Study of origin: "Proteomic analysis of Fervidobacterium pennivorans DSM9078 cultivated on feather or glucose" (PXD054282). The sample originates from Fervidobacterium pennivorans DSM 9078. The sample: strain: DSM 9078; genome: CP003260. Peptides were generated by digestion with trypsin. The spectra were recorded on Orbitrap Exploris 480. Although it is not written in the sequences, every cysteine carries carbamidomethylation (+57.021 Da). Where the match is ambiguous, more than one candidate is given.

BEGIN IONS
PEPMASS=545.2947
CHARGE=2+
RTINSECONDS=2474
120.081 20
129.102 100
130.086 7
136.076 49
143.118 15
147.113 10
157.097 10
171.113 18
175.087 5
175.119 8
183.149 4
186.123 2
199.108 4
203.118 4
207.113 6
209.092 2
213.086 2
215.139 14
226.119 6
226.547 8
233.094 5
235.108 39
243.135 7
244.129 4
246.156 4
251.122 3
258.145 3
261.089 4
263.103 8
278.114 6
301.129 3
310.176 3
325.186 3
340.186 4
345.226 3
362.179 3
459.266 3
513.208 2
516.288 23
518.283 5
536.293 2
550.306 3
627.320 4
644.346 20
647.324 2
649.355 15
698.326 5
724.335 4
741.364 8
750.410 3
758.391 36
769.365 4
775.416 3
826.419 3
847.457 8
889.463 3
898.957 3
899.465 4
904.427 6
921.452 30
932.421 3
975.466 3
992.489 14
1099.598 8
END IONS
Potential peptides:
  IEPTPIEYK, 60%
  anything else, 40%
Precursor neutral mass: 1088.575 Da
Annotated peaks:
y1-H2O: 129.102
Y immonium: 136.076
y5: 649.355
a2: 215.139
y1: 147.113
y7: 847.457
y1-NH3: 130.086
b2: 243.135
b3: 340.186
y6: 750.410
y5 2+: 325.186
y2: 310.176
prec-H2O 2+: 536.293